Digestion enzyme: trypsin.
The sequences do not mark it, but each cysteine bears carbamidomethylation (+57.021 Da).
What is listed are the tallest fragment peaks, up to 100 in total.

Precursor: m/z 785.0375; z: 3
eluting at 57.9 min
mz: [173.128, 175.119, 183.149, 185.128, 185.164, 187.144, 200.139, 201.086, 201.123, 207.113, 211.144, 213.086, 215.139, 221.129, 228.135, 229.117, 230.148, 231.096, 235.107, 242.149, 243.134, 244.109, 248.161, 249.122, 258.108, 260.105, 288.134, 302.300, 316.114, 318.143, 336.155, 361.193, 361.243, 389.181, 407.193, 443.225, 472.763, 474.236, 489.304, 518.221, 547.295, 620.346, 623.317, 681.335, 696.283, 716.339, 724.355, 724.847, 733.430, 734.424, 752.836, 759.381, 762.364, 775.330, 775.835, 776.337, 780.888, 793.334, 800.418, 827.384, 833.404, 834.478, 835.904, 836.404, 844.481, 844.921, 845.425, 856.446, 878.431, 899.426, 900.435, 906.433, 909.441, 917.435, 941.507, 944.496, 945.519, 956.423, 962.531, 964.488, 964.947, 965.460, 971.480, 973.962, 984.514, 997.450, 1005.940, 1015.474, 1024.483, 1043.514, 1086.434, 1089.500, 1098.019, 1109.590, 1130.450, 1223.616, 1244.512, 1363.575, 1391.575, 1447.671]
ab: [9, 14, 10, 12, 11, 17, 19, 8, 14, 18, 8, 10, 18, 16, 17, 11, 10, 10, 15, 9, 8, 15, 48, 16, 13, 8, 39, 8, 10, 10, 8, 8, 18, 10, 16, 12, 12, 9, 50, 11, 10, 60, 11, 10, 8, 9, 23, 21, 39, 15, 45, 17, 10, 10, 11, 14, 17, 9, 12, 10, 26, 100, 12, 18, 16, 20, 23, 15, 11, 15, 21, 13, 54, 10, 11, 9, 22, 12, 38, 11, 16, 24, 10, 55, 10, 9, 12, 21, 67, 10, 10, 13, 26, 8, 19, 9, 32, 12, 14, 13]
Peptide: ASFTEEQLSDNFQTLMGAITK + a sodium ion in place of a proton (+21.982 Da) (site open)
Estimated confidence: strong, 90%
Other candidates: -
What each peak is: int LS-CO at 173.128; int AI at 185.128; int TL-CO at 187.144; int LS at 201.123; int SF-CO at 207.113; int TE-H2O at 213.086; int TL at 215.139; int FT-CO at 221.129; y2-H2O at 230.148; int TE at 231.096; int SF at 235.107; int QL at 242.149; y2 at 248.161; int FT at 249.122; int EQ at 258.108; int MGA at 260.105; b3-H2O at 288.134; int SFT-H2O at 318.143; int SFT at 336.155; y3 at 361.243; b4-H2O at 389.181; b4 at 407.193; y9-H2O(2+) at 472.763; int QTLM at 474.236; y5 at 489.304; b5-H2O at 518.221; y6 at 620.346; y13(2+) at 724.355; y7 at 733.430; b7-H2O at 775.330; y14(2+) at 780.888; b7 at 793.334; y8 at 834.478; y15-H2O(2+) at 835.904; y15-NH3(2+) at 836.404; y15(2+) at 844.921; y15(2+) iso1 at 845.425; a8 at 878.431; y16-H2O(2+) at 900.435; b8 at 906.433; y16(2+) at 909.441; y9-NH3 at 945.519; y9 at 962.531; y17-H2O(2+) at 964.947; y17-NH3(2+) at 965.460; y17(2+) at 973.962; y18-H2O(2+) at 1015.474; y18(2+) at 1024.483; y19-NH3(2+) at 1089.500; y19(2+) at 1098.019; y10 at 1109.590; b10 at 1130.450; b11 at 1244.512; a12 at 1363.575; b12 at 1391.575; y13 at 1447.671